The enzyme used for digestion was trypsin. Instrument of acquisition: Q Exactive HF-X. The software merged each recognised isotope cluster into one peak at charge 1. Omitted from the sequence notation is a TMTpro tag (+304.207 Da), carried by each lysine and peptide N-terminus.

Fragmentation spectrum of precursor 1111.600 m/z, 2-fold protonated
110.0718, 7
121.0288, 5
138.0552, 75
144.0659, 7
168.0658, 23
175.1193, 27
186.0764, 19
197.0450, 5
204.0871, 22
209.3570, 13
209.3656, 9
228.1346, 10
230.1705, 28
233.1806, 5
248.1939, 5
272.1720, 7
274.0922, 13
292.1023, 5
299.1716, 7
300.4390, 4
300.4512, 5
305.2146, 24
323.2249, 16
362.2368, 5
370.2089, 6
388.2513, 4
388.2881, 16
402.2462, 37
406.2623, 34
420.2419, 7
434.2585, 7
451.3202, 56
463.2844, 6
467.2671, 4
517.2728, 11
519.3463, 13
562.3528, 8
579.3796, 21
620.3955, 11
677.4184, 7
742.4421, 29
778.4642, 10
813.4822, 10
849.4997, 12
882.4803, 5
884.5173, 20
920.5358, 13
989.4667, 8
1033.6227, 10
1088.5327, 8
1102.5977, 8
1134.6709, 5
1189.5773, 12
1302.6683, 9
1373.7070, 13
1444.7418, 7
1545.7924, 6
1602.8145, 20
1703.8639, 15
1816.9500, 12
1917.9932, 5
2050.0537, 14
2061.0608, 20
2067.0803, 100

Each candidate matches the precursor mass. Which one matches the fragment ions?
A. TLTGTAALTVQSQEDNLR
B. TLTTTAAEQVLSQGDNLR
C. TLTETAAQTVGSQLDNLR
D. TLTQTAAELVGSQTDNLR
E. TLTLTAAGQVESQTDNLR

Option A, TLTGTAALTVQSQEDNLR.

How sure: confident, 99%
Ion assignments: y1 175.1193 | y3 402.2462 | y4 517.2728 | y8 989.4667 | y9 1088.5327 | y10 1189.5773 | y11 1302.6683 | y12 1373.7070 | y13 1444.7418 | y14 1545.7924 | y15 1602.8145 | y16 1703.8639 | y17 1816.9500 | b1 406.2623 | b2 519.3463 | b3 620.3955 | b4 677.4184 | b5 778.4642 | b6 849.4997 | b7 920.5358 | b8 1033.6227 | b9 1134.6709 | b16-NH3 1917.9932 | p-H2O(2+) 1102.5977 | intact tag 305.2146